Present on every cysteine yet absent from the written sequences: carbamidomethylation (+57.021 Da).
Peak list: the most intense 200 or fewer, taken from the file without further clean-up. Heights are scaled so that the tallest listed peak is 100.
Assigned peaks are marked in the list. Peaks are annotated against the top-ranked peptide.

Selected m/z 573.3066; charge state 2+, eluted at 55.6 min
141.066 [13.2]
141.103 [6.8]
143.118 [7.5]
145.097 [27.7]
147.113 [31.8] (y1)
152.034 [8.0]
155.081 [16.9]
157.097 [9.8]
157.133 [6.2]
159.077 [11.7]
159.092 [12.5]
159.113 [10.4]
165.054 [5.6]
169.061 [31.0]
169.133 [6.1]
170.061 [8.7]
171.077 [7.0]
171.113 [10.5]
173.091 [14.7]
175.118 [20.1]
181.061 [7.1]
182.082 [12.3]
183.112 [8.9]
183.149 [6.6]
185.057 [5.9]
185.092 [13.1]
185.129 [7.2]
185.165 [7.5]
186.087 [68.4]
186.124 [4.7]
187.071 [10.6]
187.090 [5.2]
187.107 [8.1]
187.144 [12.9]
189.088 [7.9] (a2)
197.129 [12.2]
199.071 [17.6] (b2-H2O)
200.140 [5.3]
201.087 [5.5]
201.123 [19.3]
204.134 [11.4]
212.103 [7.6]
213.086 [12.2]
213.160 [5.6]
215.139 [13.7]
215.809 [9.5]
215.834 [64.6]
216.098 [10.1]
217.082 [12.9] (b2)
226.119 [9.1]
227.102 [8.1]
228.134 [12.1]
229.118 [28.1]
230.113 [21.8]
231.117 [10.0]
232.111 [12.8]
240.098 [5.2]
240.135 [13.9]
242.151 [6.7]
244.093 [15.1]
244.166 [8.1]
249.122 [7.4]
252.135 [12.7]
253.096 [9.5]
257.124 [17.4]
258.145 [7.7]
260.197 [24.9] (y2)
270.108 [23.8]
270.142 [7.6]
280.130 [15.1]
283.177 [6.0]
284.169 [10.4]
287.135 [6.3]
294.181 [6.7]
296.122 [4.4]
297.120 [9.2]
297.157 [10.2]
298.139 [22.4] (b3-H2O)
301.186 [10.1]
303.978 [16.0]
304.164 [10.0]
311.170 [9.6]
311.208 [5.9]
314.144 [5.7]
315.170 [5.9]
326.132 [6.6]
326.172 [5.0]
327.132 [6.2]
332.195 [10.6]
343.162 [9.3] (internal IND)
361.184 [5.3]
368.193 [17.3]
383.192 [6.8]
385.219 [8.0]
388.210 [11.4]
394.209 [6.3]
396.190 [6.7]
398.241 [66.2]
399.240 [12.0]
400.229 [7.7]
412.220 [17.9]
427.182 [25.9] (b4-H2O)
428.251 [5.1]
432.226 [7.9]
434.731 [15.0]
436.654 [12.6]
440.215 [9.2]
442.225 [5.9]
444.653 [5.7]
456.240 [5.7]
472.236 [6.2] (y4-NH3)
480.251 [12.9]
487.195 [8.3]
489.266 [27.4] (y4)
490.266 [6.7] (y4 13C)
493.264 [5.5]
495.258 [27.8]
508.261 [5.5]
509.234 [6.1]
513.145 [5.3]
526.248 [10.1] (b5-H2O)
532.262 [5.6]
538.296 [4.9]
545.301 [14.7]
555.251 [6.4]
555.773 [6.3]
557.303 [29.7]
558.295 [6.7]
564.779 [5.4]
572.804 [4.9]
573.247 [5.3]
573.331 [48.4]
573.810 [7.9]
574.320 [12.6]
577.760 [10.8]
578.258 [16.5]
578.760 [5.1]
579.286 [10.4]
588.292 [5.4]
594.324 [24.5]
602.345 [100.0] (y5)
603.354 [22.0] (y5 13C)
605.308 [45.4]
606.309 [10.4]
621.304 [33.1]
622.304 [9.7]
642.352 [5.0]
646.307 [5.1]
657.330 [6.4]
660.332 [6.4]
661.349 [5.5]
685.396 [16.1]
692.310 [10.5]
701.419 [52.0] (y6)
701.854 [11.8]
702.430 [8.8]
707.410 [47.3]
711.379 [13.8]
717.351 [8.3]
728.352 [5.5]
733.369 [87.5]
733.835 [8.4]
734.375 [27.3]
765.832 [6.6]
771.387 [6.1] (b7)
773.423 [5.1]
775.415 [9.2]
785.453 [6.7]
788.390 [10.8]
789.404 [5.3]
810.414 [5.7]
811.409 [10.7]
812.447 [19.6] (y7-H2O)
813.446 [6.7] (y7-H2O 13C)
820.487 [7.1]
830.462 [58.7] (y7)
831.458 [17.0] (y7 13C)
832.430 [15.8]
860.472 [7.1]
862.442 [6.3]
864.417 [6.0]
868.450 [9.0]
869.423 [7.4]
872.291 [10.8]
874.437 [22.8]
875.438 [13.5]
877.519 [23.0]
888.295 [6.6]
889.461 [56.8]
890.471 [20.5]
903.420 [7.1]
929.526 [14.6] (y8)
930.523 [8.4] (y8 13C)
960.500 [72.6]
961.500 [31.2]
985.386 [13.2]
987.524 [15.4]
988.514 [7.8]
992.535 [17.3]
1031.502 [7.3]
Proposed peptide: ESVEVINDLK [0.99]
PTMs: none
Theoretical neutral mass: 1144.5976 Da
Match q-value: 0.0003
Protein: AT-hook containing transcription factor 1 (AHCTF1, A0ABI0NZI5)
Residues: 1926-1935
Measured neutral mass: 1144.599 Da
Residues whose order the peaks leave open: E1-S2
Likely co-fragmented peptide: GQAGVMGFPGPK (2+, m/z 573.29): b2 186.087, y2 244.166, b3 257.124, y3 301.186, b4 314.144, y4 398.241, y7 733.369, y9 889.461, y10 960.500

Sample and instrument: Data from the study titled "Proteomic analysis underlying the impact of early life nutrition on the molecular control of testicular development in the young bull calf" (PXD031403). The sample was sourced from Bos taurus. Experimental condition: material: testes parenchyma. The digest was prepared with trypsin. Fragmentation: HCD; instrument: Q Exactive.